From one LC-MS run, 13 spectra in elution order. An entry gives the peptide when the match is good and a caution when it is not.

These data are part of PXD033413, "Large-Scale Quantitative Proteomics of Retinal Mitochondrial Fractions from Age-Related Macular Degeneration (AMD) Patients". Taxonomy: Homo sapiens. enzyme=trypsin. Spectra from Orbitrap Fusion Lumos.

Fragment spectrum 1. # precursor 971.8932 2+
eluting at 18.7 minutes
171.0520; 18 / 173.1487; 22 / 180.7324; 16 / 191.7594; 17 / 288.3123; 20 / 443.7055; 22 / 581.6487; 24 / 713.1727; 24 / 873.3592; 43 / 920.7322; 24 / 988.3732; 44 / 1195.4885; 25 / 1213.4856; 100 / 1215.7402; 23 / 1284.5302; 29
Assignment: SEAGAEGGAPQN(deam)GC(cam)QDEHK (about even)
Identified fragments:
171.0520; 18 = ? / 173.1487; 22 = ? / 180.7324; 16 = ? / 191.7594; 17 = ? / 288.3123; 20 = ? / 443.7055; 22 = ? / 581.6487; 24 = ? / 713.1727; 24 = ? / 873.3592; 43 = y7 / 920.7322; 24 = ? / 988.3732; 44 = y8 / 1195.4885; 25 = y10-18 / 1213.4856; 100 = y10 / 1215.7402; 23 = ? / 1284.5302; 29 = y11

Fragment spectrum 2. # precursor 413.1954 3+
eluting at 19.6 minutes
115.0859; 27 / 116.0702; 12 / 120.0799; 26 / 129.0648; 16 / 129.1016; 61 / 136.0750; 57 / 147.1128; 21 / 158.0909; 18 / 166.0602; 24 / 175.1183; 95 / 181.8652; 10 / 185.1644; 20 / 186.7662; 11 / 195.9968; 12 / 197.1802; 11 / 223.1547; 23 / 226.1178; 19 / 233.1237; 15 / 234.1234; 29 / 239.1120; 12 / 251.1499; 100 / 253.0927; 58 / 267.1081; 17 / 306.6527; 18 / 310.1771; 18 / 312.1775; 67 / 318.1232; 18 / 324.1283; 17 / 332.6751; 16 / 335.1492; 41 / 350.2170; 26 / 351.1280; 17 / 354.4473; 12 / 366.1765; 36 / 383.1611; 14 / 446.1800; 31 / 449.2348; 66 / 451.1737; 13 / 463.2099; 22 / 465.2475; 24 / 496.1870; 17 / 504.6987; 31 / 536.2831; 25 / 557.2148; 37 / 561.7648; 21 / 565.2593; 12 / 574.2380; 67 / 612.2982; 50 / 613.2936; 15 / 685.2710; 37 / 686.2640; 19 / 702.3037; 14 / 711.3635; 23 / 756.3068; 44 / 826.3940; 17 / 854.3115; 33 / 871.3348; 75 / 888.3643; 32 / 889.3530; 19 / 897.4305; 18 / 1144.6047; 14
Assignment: VLHDAQQ(-nh3)QC(cam)R (more likely than not); or VLHDAQQQ(-nh3)C(cam)R (less likely)
The site of the modification is ambiguous.
Identified fragments, taking the likeliest candidate:
115.0859; 27 = ? / 116.0702; 12 = ? / 120.0799; 26 = ? / 129.0648; 16 = ? / 129.1016; 61 = ? / 136.0750; 57 = ? / 147.1128; 21 = ? / 158.0909; 18 = y1-17 / 166.0602; 24 = ? / 175.1183; 95 = y1 / 181.8652; 10 = ? / 185.1644; 20 = a2 / 186.7662; 11 = ? / 195.9968; 12 = ? / 197.1802; 11 = ? / 223.1547; 23 = ? / 226.1178; 19 = ? / 233.1237; 15 = b4^2 / 234.1234; 29 = ? / 239.1120; 12 = ? / 251.1499; 100 = ? / 253.0927; 58 = ? / 267.1081; 17 = ? / 306.6527; 18 = ? / 310.1771; 18 = ? / 312.1775; 67 = ? / 318.1232; 18 = y2-17 / 324.1283; 17 = internal-HDA / 332.6751; 16 = b6^2 / 335.1492; 41 = y2 / 350.2170; 26 = b3 / 351.1280; 17 = ? / 354.4473; 12 = ? / 366.1765; 36 = internal-LHD / 383.1611; 14 = ? / 446.1800; 31 = y3-17 / 449.2348; 66 = ? / 451.1737; 13 = ? / 463.2099; 22 = y3 / 465.2475; 24 = b4 / 496.1870; 17 = ? / 504.6987; 31 = y8-17^2 / 536.2831; 25 = b5 / 557.2148; 37 = y4-17 / 561.7648; 21 = ? / 565.2593; 12 = ? / 574.2380; 67 = y4 / 612.2982; 50 = ? / 613.2936; 15 = ? / 685.2710; 37 = y5-17 / 686.2640; 19 = ? / 702.3037; 14 = y5 / 711.3635; 23 = ? / 756.3068; 44 = y6-17 / 826.3940; 17 = ? / 854.3115; 33 = ? / 871.3348; 75 = y7-17 / 888.3643; 32 = y7 / 889.3530; 19 = ? / 897.4305; 18 = ? / 1144.6047; 14 = ?

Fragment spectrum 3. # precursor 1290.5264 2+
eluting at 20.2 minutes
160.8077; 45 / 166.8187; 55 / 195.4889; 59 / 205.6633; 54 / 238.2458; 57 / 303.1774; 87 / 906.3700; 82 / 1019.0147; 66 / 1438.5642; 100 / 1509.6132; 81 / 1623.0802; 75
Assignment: SDTATGGESAGHATSSQEPSGC(cam)SDQR (about even)
Identified fragments:
160.8077; 45 = ? / 166.8187; 55 = ? / 195.4889; 59 = ? / 205.6633; 54 = ? / 238.2458; 57 = ? / 303.1774; 87 = y2 / 906.3700; 82 = y8 / 1019.0147; 66 = ? / 1438.5642; 100 = y13 / 1509.6132; 81 = y14 / 1623.0802; 75 = ?

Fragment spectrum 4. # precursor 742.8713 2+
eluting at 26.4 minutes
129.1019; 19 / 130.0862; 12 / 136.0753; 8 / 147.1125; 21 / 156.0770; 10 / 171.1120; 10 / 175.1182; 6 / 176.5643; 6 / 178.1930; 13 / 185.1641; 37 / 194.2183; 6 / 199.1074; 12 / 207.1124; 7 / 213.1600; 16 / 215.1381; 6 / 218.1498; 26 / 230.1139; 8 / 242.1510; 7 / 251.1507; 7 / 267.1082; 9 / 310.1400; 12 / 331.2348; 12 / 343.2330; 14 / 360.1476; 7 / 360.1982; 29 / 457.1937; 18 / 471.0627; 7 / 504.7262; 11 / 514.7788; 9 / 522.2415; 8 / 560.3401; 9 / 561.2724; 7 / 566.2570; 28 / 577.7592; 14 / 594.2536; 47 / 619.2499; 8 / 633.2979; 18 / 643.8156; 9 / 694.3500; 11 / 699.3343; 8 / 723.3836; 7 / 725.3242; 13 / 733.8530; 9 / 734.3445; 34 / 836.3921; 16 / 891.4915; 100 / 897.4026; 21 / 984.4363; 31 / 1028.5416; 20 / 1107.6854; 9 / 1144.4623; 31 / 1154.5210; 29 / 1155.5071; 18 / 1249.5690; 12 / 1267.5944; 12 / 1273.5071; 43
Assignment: PTEEHPAYTQIAK (almost certain)
Elemental formula: C66H101N17O22 | Monoisotopic mass: 1483.7307 Da | Intensity explained: 51% | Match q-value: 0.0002 | Taxon: Homo sapiens
Identified fragments:
129.1019; 19 = y1-18 / 130.0862; 12 = y1-17 / 136.0753; 8 = imm. Y / 147.1125; 21 = y1 / 156.0770; 10 = ? / 171.1120; 10 = a2 / 175.1182; 6 = ? / 176.5643; 6 = ? / 178.1930; 13 = ? / 185.1641; 37 = ? / 194.2183; 6 = ? / 199.1074; 12 = b2 / 207.1124; 7 = ? / 213.1600; 16 = ? / 215.1381; 6 = ? / 218.1498; 26 = y2 / 230.1139; 8 = internal-TQ / 242.1510; 7 = internal-QI / 251.1507; 7 = ? / 267.1082; 9 = internal-EH / 310.1400; 12 = b3-18 / 331.2348; 12 = y3 / 343.2330; 14 = ? / 360.1476; 7 = ? / 360.1982; 29 = ? / 457.1937; 18 = b4 / 471.0627; 7 = ? / 504.7262; 11 = b9-18^2 / 514.7788; 9 = y9^2 / 522.2415; 8 = ? / 560.3401; 9 = y5 / 561.2724; 7 = ? / 566.2570; 28 = a5 / 577.7592; 14 = b10^2 / 594.2536; 47 = b5 / 619.2499; 8 = ? / 633.2979; 18 = ? / 643.8156; 9 = y11^2 / 694.3500; 11 = y12^2 / 699.3343; 8 = ? / 723.3836; 7 = ? / 725.3242; 13 = ? / 733.8530; 9 = ? / 734.3445; 34 = ? / 836.3921; 16 = ? / 891.4915; 100 = y8 / 897.4026; 21 = ? / 984.4363; 31 = ? / 1028.5416; 20 = y9 / 1107.6854; 9 = ? / 1144.4623; 31 = ? / 1154.5210; 29 = b10 / 1155.5071; 18 = ? / 1249.5690; 12 = ? / 1267.5944; 12 = b11 / 1273.5071; 43 = ?

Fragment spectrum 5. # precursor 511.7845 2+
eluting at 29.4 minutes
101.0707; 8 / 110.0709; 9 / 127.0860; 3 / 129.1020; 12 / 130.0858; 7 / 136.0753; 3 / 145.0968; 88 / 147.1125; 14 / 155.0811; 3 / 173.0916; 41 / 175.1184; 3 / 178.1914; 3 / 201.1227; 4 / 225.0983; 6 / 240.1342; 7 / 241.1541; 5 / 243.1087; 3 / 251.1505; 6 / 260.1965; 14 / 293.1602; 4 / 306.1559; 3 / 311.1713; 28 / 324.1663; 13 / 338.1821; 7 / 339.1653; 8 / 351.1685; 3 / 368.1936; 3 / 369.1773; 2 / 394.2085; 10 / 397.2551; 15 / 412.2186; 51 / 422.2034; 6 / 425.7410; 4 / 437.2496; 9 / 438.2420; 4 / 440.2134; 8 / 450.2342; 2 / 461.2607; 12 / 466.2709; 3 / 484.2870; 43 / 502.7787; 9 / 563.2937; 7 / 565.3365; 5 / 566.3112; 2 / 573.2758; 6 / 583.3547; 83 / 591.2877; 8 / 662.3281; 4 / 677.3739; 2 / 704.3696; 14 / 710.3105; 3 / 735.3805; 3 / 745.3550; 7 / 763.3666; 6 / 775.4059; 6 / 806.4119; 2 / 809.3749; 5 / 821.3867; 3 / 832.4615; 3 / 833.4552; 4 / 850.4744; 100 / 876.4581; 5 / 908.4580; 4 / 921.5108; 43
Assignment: TAD(-h2o)GIVSHLK (highly likely)
Elemental formula: C45H75N13O14 | Monoisotopic mass: 1021.5556 Da | Intensity explained: 79% | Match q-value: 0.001 | Taxon: Homo sapiens
Identified fragments:
101.0707; 8 = ? / 110.0709; 9 = imm. H / 127.0860; 3 = ? / 129.1020; 12 = y1-18 / 130.0858; 7 = y1-17 / 136.0753; 3 = ? / 145.0968; 88 = a2 / 147.1125; 14 = y1 / 155.0811; 3 = b2-18 / 173.0916; 41 = b2 / 175.1184; 3 = ? / 178.1914; 3 = ? / 201.1227; 4 = ? / 225.0983; 6 = internal-SH / 240.1342; 7 = ? / 241.1541; 5 = ? / 243.1087; 3 = ? / 251.1505; 6 = internal-HL / 260.1965; 14 = y2 / 293.1602; 4 = ? / 306.1559; 3 = internal-VSH-18 / 311.1713; 28 = ? / 324.1663; 13 = internal-VSH / 338.1821; 7 = internal-SHL / 339.1653; 8 = internal-AD(-h2o)GI / 351.1685; 3 = ? / 368.1936; 3 = ? / 369.1773; 2 = ? / 394.2085; 10 = ? / 397.2551; 15 = y3 / 412.2186; 51 = a5 / 422.2034; 6 = b5-18 / 425.7410; 4 = y8^2 / 437.2496; 9 = internal-IVSH / 438.2420; 4 = ? / 440.2134; 8 = b5 / 450.2342; 2 = ? / 461.2607; 12 = y9^2 / 466.2709; 3 = ? / 484.2870; 43 = y4 / 502.7787; 9 = precursor-18^2 / 563.2937; 7 = ? / 565.3365; 5 = ? / 566.3112; 2 = ? / 573.2758; 6 = ? / 583.3547; 83 = y5 / 591.2877; 8 = ? / 662.3281; 4 = ? / 677.3739; 2 = ? / 704.3696; 14 = ? / 710.3105; 3 = ? / 735.3805; 3 = a8 / 745.3550; 7 = b8-18 / 763.3666; 6 = b8 / 775.4059; 6 = ? / 806.4119; 2 = ? / 809.3749; 5 = ? / 821.3867; 3 = ? / 832.4615; 3 = y8-18 / 833.4552; 4 = y8-17 / 850.4744; 100 = y8 / 876.4581; 5 = b9 / 908.4580; 4 = ? / 921.5108; 43 = y9

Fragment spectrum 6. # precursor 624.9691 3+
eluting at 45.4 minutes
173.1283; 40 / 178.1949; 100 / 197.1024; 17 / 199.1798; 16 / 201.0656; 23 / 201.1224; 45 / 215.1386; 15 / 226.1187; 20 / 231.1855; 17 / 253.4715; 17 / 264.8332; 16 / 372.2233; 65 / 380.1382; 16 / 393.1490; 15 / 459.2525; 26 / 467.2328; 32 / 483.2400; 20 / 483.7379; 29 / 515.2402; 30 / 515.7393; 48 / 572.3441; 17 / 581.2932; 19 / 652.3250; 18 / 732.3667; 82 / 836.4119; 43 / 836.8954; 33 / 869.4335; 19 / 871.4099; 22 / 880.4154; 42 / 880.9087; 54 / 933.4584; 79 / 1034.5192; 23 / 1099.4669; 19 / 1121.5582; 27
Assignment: LSLEGDHSTPPSAYGS(fo)VK (less likely)
Identified fragments:
173.1283; 40 = a2 / 178.1949; 100 = ? / 197.1024; 17 = ? / 199.1798; 16 = ? / 201.0656; 23 = ? / 201.1224; 45 = b2 / 215.1386; 15 = ? / 226.1187; 20 = ? / 231.1855; 17 = ? / 253.4715; 17 = ? / 264.8332; 16 = ? / 372.2233; 65 = ? / 380.1382; 16 = ? / 393.1490; 15 = ? / 459.2525; 26 = ? / 467.2328; 32 = y9^2 / 483.2400; 20 = ? / 483.7379; 29 = ? / 515.2402; 30 = ? / 515.7393; 48 = ? / 572.3441; 17 = ? / 581.2932; 19 = y5 / 652.3250; 18 = y6 / 732.3667; 82 = ? / 836.4119; 43 = y8 / 836.8954; 33 = y16^2 / 869.4335; 19 = ? / 871.4099; 22 = y17-18^2 / 880.4154; 42 = y17^2 / 880.9087; 54 = ? / 933.4584; 79 = y9 / 1034.5192; 23 = y10 / 1099.4669; 19 = ? / 1121.5582; 27 = y11

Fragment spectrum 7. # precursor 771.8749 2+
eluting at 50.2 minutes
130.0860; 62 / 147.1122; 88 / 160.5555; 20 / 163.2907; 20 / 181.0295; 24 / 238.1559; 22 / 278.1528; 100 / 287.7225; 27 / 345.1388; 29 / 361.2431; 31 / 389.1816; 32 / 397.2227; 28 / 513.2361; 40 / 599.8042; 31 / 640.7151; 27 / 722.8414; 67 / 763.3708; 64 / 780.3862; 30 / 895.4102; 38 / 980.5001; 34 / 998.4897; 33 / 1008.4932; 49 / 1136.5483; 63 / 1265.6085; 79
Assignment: GTTYQKTDAAVEMK (more likely than not)
Identified fragments:
130.0860; 62 = y1-17 / 147.1122; 88 = y1 / 160.5555; 20 = ? / 163.2907; 20 = ? / 181.0295; 24 = ? / 238.1559; 22 = ? / 278.1528; 100 = y2 / 287.7225; 27 = ? / 345.1388; 29 = ? / 361.2431; 31 = ? / 389.1816; 32 = y3-18 / 397.2227; 28 = ? / 513.2361; 40 = ? / 599.8042; 31 = ? / 640.7151; 27 = ? / 722.8414; 67 = ? / 763.3708; 64 = y7 / 780.3862; 30 = b7 / 895.4102; 38 = b8 / 980.5001; 34 = ? / 998.4897; 33 = ? / 1008.4932; 49 = ? / 1136.5483; 63 = b11 / 1265.6085; 79 = b12

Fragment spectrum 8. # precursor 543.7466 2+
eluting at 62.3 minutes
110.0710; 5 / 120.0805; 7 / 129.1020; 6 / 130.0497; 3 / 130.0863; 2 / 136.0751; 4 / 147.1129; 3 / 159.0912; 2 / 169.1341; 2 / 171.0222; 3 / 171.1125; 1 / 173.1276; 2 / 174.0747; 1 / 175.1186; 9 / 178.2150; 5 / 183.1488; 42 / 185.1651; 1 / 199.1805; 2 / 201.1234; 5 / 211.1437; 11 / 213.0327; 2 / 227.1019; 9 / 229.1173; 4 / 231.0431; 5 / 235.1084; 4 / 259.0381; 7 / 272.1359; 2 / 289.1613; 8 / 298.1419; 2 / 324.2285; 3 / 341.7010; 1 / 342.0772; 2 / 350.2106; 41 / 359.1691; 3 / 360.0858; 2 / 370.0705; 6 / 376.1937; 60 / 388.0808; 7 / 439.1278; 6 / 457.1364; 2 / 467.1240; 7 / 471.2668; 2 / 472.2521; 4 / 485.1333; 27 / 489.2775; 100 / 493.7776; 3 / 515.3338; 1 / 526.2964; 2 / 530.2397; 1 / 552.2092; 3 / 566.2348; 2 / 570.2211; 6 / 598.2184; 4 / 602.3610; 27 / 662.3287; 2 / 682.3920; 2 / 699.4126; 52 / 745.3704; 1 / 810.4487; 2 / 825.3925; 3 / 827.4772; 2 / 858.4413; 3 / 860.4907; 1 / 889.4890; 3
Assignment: C(pyrocam)DEPILSNR (more likely than not)
Identified fragments:
110.0710; 5 = ? / 120.0805; 7 = ? / 129.1020; 6 = ? / 130.0497; 3 = ? / 130.0863; 2 = ? / 136.0751; 4 = ? / 147.1129; 3 = ? / 159.0912; 2 = ? / 169.1341; 2 = ? / 171.0222; 3 = ? / 171.1125; 1 = ? / 173.1276; 2 = internal-LS-28 / 174.0747; 1 = ? / 175.1186; 9 = y1 / 178.2150; 5 = ? / 183.1488; 42 = internal-PI-28 / 185.1651; 1 = ? / 199.1805; 2 = ? / 201.1234; 5 = internal-LS / 211.1437; 11 = internal-PI / 213.0327; 2 = ? / 227.1019; 9 = internal-EP / 229.1173; 4 = ? / 231.0431; 5 = a2 / 235.1084; 4 = ? / 259.0381; 7 = b2 / 272.1359; 2 = y2-17 / 289.1613; 8 = y2 / 298.1419; 2 = ? / 324.2285; 3 = internal-PIL / 341.7010; 1 = y6-17^2 / 342.0772; 2 = ? / 350.2106; 41 = y6^2 / 359.1691; 3 = y3-17 / 360.0858; 2 = a3 / 370.0705; 6 = b3-18 / 376.1937; 60 = y3 / 388.0808; 7 = b3 / 439.1278; 6 = ? / 457.1364; 2 = a4 / 467.1240; 7 = b4-18 / 471.2668; 2 = y4-18 / 472.2521; 4 = ? / 485.1333; 27 = b4 / 489.2775; 100 = y4 / 493.7776; 3 = ? / 515.3338; 1 = ? / 526.2964; 2 = ? / 530.2397; 1 = ? / 552.2092; 3 = ? / 566.2348; 2 = ? / 570.2211; 6 = a5 / 598.2184; 4 = b5 / 602.3610; 27 = y5 / 662.3287; 2 = ? / 682.3920; 2 = y6-17 / 699.4126; 52 = y6 / 745.3704; 1 = ? / 810.4487; 2 = y7-18 / 825.3925; 3 = ? / 827.4772; 2 = ? / 858.4413; 3 = ? / 860.4907; 1 = ? / 889.4890; 3 = ?

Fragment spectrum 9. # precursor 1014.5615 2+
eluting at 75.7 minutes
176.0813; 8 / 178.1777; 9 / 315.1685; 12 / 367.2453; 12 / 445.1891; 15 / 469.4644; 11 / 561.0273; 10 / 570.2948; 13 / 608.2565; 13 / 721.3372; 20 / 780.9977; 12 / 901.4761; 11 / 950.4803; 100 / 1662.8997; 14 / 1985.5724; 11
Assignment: LSRPLSRLPGKTLSAC(cam)DR at M+1 (about even)
Identified fragments:
176.0813; 8 = ? / 178.1777; 9 = ? / 315.1685; 12 = ? / 367.2453; 12 = internal-RPL / 445.1891; 15 = ? / 469.4644; 11 = ? / 561.0273; 10 = ? / 570.2948; 13 = ? / 608.2565; 13 = y5 / 721.3372; 20 = y6 / 780.9977; 12 = ? / 901.4761; 11 = ? / 950.4803; 100 = y8 / 1662.8997; 14 = ? / 1985.5724; 11 = ?

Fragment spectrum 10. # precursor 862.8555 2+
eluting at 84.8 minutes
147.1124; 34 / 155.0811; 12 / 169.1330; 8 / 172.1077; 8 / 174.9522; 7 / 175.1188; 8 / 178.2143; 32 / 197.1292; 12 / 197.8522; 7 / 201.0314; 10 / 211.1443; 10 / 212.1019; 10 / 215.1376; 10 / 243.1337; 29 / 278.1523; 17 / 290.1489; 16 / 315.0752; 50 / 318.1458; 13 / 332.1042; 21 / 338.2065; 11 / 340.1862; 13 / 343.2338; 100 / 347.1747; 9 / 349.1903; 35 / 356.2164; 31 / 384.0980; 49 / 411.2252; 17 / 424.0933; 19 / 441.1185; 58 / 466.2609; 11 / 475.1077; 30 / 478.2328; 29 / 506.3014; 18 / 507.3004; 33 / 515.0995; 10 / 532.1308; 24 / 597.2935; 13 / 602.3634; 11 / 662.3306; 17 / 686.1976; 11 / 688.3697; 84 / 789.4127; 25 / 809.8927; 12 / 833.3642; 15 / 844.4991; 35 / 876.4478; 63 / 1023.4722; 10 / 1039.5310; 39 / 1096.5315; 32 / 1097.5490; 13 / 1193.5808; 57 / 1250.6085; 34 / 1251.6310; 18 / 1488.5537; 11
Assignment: C(pyrocam)GNC(cam)GPGYSTPLEAMK (more likely than not)
Identified fragments:
147.1124; 34 = y1 / 155.0811; 12 = internal-GP / 169.1330; 8 = ? / 172.1077; 8 = ? / 174.9522; 7 = ? / 175.1188; 8 = ? / 178.2143; 32 = ? / 197.1292; 12 = ? / 197.8522; 7 = ? / 201.0314; 10 = b2 / 211.1443; 10 = internal-PL / 212.1019; 10 = internal-GPG / 215.1376; 10 = internal-LE-28 / 243.1337; 29 = internal-LE / 278.1523; 17 = y2 / 290.1489; 16 = ? / 315.0752; 50 = b3 / 318.1458; 13 = internal-PGY / 332.1042; 21 = internal-GNC(cam) / 338.2065; 11 = ? / 340.1862; 13 = internal-PLE / 343.2338; 100 = ? / 347.1747; 9 = ? / 349.1903; 35 = y3 / 356.2164; 31 = ? / 384.0980; 49 = ? / 411.2252; 17 = internal-PLEA / 424.0933; 19 = ? / 441.1185; 58 = ? / 466.2609; 11 = ? / 475.1077; 30 = b4 / 478.2328; 29 = y4 / 506.3014; 18 = ? / 507.3004; 33 = ? / 515.0995; 10 = b5-17 / 532.1308; 24 = b5 / 597.2935; 13 = y11^2 / 602.3634; 11 = ? / 662.3306; 17 = ? / 686.1976; 11 = b7 / 688.3697; 84 = y6 / 789.4127; 25 = y7 / 809.8927; 12 = ? / 833.3642; 15 = ? / 844.4991; 35 = ? / 876.4478; 63 = y8 / 1023.4722; 10 = ? / 1039.5310; 39 = ? / 1096.5315; 32 = y10 / 1097.5490; 13 = ? / 1193.5808; 57 = y11 / 1250.6085; 34 = y12 / 1251.6310; 18 = ? / 1488.5537; 11 = ?

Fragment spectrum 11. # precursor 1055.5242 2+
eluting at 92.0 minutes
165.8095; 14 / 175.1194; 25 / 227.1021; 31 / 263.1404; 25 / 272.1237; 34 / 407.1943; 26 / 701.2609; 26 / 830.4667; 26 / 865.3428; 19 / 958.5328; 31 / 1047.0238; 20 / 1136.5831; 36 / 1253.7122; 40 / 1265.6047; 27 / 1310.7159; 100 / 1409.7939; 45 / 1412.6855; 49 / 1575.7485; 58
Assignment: PETEEDVGPVVQHIYELR (highly likely)
Elemental formula: C93H144N24O32 | Monoisotopic mass: 2109.0378 Da | Intensity explained: 55% | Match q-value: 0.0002 | Taxon: Homo sapiens | Peptide ends: one end was not made by the enzyme
Identified fragments:
165.8095; 14 = ? / 175.1194; 25 = y1 / 227.1021; 31 = b2 / 263.1404; 25 = ? / 272.1237; 34 = internal-DVG / 407.1943; 26 = ? / 701.2609; 26 = b6 / 830.4667; 26 = y6 / 865.3428; 19 = ? / 958.5328; 31 = ? / 1047.0238; 20 = precursor-17^2 / 1136.5831; 36 = ? / 1253.7122; 40 = y10 / 1265.6047; 27 = ? / 1310.7159; 100 = y11 / 1409.7939; 45 = y12 / 1412.6855; 49 = ? / 1575.7485; 58 = ?

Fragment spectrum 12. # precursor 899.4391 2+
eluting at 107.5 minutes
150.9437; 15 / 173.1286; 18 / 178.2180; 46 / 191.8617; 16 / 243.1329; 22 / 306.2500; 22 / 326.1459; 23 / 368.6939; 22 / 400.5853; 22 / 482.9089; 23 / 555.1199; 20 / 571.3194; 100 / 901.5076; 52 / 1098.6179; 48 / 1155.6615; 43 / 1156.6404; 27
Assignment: unidentified

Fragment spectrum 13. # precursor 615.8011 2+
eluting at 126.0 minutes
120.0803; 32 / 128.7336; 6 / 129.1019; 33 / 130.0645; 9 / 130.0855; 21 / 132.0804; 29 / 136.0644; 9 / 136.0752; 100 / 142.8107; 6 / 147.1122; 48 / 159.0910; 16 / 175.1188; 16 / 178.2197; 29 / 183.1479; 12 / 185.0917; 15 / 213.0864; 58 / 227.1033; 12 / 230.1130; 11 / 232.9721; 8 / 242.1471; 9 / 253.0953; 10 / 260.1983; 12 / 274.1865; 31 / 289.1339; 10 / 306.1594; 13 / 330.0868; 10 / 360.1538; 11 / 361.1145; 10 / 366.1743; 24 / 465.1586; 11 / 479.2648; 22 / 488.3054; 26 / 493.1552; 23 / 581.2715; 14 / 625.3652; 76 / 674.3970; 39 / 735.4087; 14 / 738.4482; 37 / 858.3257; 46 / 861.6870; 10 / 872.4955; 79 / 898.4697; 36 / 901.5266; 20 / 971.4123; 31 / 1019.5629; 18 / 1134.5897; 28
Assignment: C(pyrocam)WYIHDLLK (more likely than not)
Identified fragments:
120.0803; 32 = ? / 128.7336; 6 = ? / 129.1019; 33 = y1-18 / 130.0645; 9 = ? / 130.0855; 21 = y1-17 / 132.0804; 29 = ? / 136.0644; 9 = ? / 136.0752; 100 = imm. Y / 142.8107; 6 = ? / 147.1122; 48 = y1 / 159.0910; 16 = imm. W / 175.1188; 16 = ? / 178.2197; 29 = ? / 183.1479; 12 = ? / 185.0917; 15 = ? / 213.0864; 58 = ? / 227.1033; 12 = ? / 230.1130; 11 = ? / 232.9721; 8 = ? / 242.1471; 9 = ? / 253.0953; 10 = internal-HD / 260.1983; 12 = y2 / 274.1865; 31 = ? / 289.1339; 10 = ? / 306.1594; 13 = ? / 330.0868; 10 = b2 / 360.1538; 11 = ? / 361.1145; 10 = ? / 366.1743; 24 = internal-IHD / 465.1586; 11 = a3 / 479.2648; 22 = internal-IHDL / 488.3054; 26 = y4 / 493.1552; 23 = b3 / 581.2715; 14 = ? / 625.3652; 76 = y5 / 674.3970; 39 = ? / 735.4087; 14 = ? / 738.4482; 37 = y6 / 858.3257; 46 = b6 / 861.6870; 10 = ? / 872.4955; 79 = ? / 898.4697; 36 = ? / 901.5266; 20 = y7 / 971.4123; 31 = b7 / 1019.5629; 18 = ? / 1134.5897; 28 = ?